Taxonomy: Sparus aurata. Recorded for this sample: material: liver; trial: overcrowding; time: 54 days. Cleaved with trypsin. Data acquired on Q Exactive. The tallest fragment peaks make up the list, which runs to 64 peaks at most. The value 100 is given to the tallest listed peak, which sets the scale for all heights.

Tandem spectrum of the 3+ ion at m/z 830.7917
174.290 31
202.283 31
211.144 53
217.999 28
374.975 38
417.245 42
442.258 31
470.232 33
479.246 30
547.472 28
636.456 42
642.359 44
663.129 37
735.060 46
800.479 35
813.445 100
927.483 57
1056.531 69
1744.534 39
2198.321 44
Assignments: [(813.445, "y7"), (1056.531, "y9"), (927.483, "y8"), (211.144, "b2"), (642.359, "int PIFGNL"), (417.245, "y3")]
Peptide candidates:
  PIPIFGNLLELNLENPLADLER	60%
  other	40%
Precursor neutral mass: 2489.353 Da